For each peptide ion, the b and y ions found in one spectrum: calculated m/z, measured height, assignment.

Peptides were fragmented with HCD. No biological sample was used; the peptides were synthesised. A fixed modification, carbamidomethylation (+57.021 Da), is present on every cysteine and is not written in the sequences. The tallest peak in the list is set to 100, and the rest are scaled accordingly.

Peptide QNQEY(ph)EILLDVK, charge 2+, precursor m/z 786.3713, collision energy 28
147.113:74 (y1+)|243.109:31 (b2+)|246.181:96 (y2+)|361.208:88 (y3+)
474.292:100 (y4+)|587.376:88 (y5+)|700.460:18 (y6+)|829.503:56 (y7+)
1072.533:29 (y8+)|1201.575:66 (y9+)

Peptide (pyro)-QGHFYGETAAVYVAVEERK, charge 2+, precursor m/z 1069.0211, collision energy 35
147.113:1 (y1+)|303.214:9 (y2+)|306.120:100 (b3+)|432.257:14 (y3+)
453.188:69 (b4+)|561.299:9 (y4+)|616.251:25 (b5+)|660.367:5 (y5+)
673.273:13 (b6+)|731.405:18 (y6+)|802.315:16 (b7+)|830.473:8 (y7+)
903.363:6 (b8+)|974.400:8 (b9+)|993.536:24 (y8+)|1045.437:11 (b10+)
1092.605:13 (y9+)|1144.506:5 (b11+)|1163.642:18 (y10+)|1234.679:12 (y11+)
1335.727:18 (y12+)|1464.769:6 (y13+)|1521.791:28 (y14+)|1684.854:14 (y15+)
1831.922:3 (y16+)

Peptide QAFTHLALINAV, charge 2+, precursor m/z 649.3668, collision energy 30
118.086:33 (y1+)|189.123:50 (y2+)|200.103:17 (b2+)|303.166:33 (y3+)
347.171:6 (b3+)|385.203:24 (b7++)|441.745:34 (b8++)|498.287:22 (b9++)
555.309:25 (b10++)|585.278:14 (b5+)|590.827:18 (b11++)|698.362:19 (b6+)
769.399:46 (b7+)|882.483:100 (b8+)|951.562:12 (y9+)|995.567:51 (b9+)
1109.610:21 (b10+)|1180.647:11 (b11+)

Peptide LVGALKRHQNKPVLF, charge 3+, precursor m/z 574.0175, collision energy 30
166.086:16 (y1+)|213.160:14 (b2+)|270.181:3 (b3+)|279.170:9 (y2+)
475.292:6 (y4+)|623.381:6 (b11++)|633.875:5 (y10++)|671.907:42 (b12++)
690.417:5 (y11++)|721.441:34 (b13++)|725.936:4 (y12++)|754.446:100 (y13++)
777.983:13 (b14++)|803.981:16 (y14++)

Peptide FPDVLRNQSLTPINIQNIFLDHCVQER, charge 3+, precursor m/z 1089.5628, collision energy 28
175.119:33 (y1+)|414.693:22 (y6++)|432.220:22 (y3+)|602.282:33 (y9++)
636.341:22 (b11++)|658.824:22 (y10++)|691.319:33 (y5+)|715.846:22 (y11++)
741.409:11 (b13++)|779.875:22 (y12++)|798.431:33 (b14++)|828.378:56 (y6+)
836.417:11 (y13++)|854.973:33 (b15++)|893.439:22 (y14++)|919.002:22 (b16++)
943.405:56 (y7+)|970.510:44 (b8+)|976.023:22 (b17++)|998.507:56 (y16++)
1032.565:33 (b18++)|1049.031:22 (y17++)|1056.489:44 (y8+)|1170.627:22 (b10+)
1203.557:100 (y9+)|1271.674:100 (b11+)|1288.685:22 (b22++)|1316.642:22 (y10+)
1430.685:44 (y11+)|1481.811:22 (b13+)|1558.743:33 (y12+)

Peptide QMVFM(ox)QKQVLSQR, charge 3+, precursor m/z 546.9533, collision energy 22
175.119:25 (y1+)|252.150:10 (y4++)|260.106:16 (b2+)|359.175:8 (b3+)
390.210:56 (y3+)|429.761:18 (y7++)|455.220:18 (b7++)|493.791:14 (y8++)
503.294:88 (y4+)|519.249:24 (b8++)|567.308:45 (y9++)|568.783:6 (b9++)
602.362:39 (y5+)|640.843:88 (y10++)|690.377:100 (y11++)|730.421:26 (y6+)
755.897:15 (y12++)

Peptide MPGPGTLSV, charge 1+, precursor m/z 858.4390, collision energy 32
205.118:4 (y2+)|229.101:9 (b2+)|286.122:6 (b3+)|318.202:2 (y3+)
383.175:4 (b4+)|440.196:8 (b5+)|541.244:14 (b6+)|573.324:63 (y6+)
630.346:34 (y7+)|654.328:25 (b7+)|727.398:100 (y8+)|741.360:11 (b8+)

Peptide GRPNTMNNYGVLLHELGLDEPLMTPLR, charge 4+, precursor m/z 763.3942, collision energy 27
175.119:4 (y1+)|214.130:1 (b2+)|309.176:1 (y5++)|385.256:21 (y3+)
414.244:78 (y7++)|443.203:5 (b8++)|478.765:2 (y8++)|486.303:34 (y4+)
524.735:14 (b9++)|526.273:2 (b5+)|553.246:2 (b10++)|602.780:8 (b11++)
617.344:63 (y5+)|657.314:5 (b6+)|659.322:4 (b12++)|715.864:2 (b13++)
730.428:25 (y6+)|771.357:5 (b7+)|774.383:2 (b21+++)|784.394:5 (b14++)
827.481:57 (y7+)|848.915:12 (b15++)|885.400:7 (b8+)|889.440:2 (b24+++)
905.457:24 (b16++)|924.008:3 (y16++)|933.968:26 (b17++)|956.523:4 (y8+)
973.543:2 (y17++)|990.510:25 (b18++)|1002.053:11 (y18++)|1048.023:41 (b19++)
1071.550:4 (y9+)|1112.544:100 (b20++)|1140.606:4 (y20++)|1197.628:1 (y21++)
1204.553:5 (b11+)|1217.613:7 (b22++)|1241.656:2 (y11+)|1317.637:2 (b12+)
1430.721:4 (b13+)